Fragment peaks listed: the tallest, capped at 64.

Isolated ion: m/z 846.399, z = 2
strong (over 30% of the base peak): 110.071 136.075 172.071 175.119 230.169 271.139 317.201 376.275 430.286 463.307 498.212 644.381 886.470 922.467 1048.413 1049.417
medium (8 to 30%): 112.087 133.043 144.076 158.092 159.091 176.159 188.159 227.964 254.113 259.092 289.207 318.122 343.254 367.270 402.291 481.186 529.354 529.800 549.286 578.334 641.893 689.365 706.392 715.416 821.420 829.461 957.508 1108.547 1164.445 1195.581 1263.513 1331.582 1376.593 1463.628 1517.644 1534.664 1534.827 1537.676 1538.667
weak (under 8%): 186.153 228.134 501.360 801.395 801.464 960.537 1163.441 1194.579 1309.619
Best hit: (+229.16)-SLVDANYSDYC(+57.02)R
Assignment confidence: very high
Formula: C69[13C]4H111N18[15N]O25S; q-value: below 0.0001; Source protein: Protein transport protein Sec31A (Sec31, A0A0B4LEZ1); Protein positions: 423-434; Measured neutral mass: 1690.783 Da
What each peak is: 230.169 [intact tag], 498.212 [y3], 136.075 [Imm-Y], 175.119 [y1], 644.381 [b4], 317.201 [b1], 430.286 [b2], 1048.413 [y8], 318.122 [y2-NH3], 829.461 [b6], 715.416 [b5], 529.354 [b3], 158.092 [y1-NH3], 289.207 [a1], 402.291 [a2], 133.043 [Imm-C(cam)], 481.186 [y3-NH3], 112.087 [Imm-R-NH3], 501.360 [a3], 1194.579 [b9], 801.464 [a6], 1163.441 [y9]

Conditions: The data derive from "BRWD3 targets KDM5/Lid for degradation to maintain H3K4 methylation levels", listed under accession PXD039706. In terms of species, the sample is from Drosophila melanogaster. Digestion enzyme: trypsin. Measured on Orbitrap Fusion (HCD).